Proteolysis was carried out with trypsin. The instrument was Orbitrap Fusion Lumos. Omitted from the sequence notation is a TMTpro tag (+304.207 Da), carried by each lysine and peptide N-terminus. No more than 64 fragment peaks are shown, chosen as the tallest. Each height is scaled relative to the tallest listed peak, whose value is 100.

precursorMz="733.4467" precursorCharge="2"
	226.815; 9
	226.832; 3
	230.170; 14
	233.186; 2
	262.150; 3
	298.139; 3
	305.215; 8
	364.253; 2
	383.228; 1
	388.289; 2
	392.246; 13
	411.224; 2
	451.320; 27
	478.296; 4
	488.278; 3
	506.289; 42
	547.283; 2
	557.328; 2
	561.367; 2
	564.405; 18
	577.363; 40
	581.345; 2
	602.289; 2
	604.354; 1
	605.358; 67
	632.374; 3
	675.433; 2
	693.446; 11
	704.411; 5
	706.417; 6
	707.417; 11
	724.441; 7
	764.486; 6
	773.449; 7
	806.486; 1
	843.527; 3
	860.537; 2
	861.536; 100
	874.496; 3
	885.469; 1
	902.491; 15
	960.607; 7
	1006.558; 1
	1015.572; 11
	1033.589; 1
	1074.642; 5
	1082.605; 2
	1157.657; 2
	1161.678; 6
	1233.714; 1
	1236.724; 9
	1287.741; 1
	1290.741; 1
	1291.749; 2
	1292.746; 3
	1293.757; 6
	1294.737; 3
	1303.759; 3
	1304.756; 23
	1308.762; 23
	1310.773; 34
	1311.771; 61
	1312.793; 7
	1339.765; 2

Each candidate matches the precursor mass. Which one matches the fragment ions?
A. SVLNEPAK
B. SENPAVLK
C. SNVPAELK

C; SNVPAELK.

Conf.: very strong, 99%
Assigned peaks: 298.139 -> internal PAE, 305.215 -> whole tag, 364.253 -> a1, 392.246 -> b1, 411.224 -> internal PAEL, 451.320 -> y1, 478.296 -> a2, 488.278 -> b2-H2O, 506.289 -> b2, 564.405 -> y2, 577.363 -> a3, 605.358 -> b3, 675.433 -> y3-H2O, 693.446 -> y3, 724.441 -> p-H2O(2+), 764.486 -> y4, 773.449 -> b5, 843.527 -> y5-H2O, 861.536 -> y5, 874.496 -> a6, 885.469 -> b6-NH3, 902.491 -> b6, 960.607 -> y6, 1015.572 -> b7, 1074.642 -> y7